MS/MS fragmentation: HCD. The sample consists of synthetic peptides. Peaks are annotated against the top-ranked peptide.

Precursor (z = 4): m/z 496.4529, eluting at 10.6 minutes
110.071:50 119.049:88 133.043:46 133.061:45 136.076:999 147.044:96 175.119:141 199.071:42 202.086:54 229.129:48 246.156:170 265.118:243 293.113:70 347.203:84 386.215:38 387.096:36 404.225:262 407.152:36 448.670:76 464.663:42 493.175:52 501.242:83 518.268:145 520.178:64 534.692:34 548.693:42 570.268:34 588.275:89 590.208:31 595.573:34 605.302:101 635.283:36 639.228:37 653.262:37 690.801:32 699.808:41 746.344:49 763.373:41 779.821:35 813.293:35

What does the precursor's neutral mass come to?
1981.782 Da, the result of (m/z minus 1.00728) times 4.

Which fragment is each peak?
- 175.12: y1
- 246.16: y2
- 347.20: y3
- 404.23: y4
- 518.27: y5
- 605.30: y6
- 763.37: y8
- 293.11: b2
- 639.23: b10^2
- 229.13: y2-17
- 386.22: y4-18
- 501.24: y5-17
- 588.28: y6-17
- 746.34: y8-17
- 635.28: y12-17^2
- 699.81: y13-17^2
- 779.82: y14-17^2
- 265.12: a2
- 110.07: immonium H
- 133.04: immonium C(cam)
- 136.08: immonium Y

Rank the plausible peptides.
YEDC(+57.02)EDRHDGTSNGTAR
Match confidence: 99%

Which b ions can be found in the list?
b2 and b10.

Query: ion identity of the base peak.
m/z 136.076 is due to immonium Y, that is, the immonium ion of tyrosine.